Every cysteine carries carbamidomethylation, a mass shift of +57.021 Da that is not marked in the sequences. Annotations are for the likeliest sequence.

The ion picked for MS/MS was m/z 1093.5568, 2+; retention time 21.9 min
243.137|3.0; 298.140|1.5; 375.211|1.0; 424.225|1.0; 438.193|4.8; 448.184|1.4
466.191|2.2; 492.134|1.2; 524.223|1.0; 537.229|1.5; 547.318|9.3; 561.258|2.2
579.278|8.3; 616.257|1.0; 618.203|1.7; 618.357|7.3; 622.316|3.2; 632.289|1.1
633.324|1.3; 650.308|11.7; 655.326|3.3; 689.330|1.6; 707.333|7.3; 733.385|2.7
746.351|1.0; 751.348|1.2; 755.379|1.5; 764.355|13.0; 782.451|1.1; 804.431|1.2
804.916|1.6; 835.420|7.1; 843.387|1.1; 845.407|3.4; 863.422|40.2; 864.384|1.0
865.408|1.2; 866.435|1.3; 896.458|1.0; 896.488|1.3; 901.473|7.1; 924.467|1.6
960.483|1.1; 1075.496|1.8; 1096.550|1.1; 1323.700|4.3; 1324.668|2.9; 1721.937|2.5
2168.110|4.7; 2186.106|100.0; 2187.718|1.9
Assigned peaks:
y5 547.318
y6 +A 618.357
y7 +D 733.385
y8 +A 804.431
y9 +P 901.473
y13 1323.700
y19^2 896.488
b5 466.191
b6 +L 579.278
b7 +A 650.308
b8 +G 707.333
b9 +G 764.355
b10 +V 863.422
b11 +P 960.483
b12 +D 1075.496
b5-18 448.184
b6-18 561.258
b8-18 689.330
b9-18 746.351
b10-18 845.407
a5 438.193
a7 622.316
p 2186.106
Best match: SGSYALAGGVPDPLPADAPGFVK
Reliability: very high
Modifications: none; Calculated mass: 2185.1055 Da; Mass error: -3.0 ppm; Matched intensity: 82%; Backbone bonds with an ion: 14 of 22; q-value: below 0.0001; Source protein: Peptidase S15 (Amuc_1801, B2UN08); Residues: 229-251; Taxon: Akkermansia muciniphila; Neutral mass: 2185.099 Da; Stretches of unproven order: S1-Y4, P13-L14, P19-K23

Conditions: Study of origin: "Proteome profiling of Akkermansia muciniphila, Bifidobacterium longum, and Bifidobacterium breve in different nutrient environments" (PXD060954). Source organism: Akkermansia muciniphila ATCC BAA-835. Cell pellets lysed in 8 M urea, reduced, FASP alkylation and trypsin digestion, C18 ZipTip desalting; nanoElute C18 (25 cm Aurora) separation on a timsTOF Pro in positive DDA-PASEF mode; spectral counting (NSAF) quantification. Sample details: strain: ATCC BAA-835; treatment: monoculture; medium: BHI base medium; material: cell pellet; time: 24 h. The peptides come from proteins digested with trypsin. MS instrument: timsTOF Pro.